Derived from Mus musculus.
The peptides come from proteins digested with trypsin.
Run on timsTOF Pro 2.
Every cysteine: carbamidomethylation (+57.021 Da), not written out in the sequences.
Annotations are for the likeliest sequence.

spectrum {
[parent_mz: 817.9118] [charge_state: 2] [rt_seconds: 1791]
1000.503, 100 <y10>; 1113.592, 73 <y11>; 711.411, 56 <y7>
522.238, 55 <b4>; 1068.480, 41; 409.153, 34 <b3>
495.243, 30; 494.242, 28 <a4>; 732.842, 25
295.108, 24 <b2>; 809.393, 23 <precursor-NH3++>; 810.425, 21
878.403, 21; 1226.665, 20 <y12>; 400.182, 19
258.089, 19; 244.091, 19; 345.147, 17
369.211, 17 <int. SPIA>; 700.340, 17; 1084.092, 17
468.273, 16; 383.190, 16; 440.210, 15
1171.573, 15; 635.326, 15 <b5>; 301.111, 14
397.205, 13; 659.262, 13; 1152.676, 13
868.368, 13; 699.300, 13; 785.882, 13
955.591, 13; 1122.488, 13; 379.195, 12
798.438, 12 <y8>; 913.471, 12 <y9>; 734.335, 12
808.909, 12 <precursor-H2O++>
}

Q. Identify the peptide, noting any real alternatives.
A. M(+15.99)FNIISDSPSPIAAR 99%

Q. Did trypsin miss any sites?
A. Zero missed sites.

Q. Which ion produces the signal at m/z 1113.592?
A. The ion observed at m/z 1113.592 is y11. It represents the last 11 residues (ISDSPSPIAAR), charge 1+.

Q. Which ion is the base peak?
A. It is y10 at m/z 1000.503: the last 10 residues (SDSPSPIAAR), charge 1+.

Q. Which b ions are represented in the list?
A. b2, b3, b4 and b5.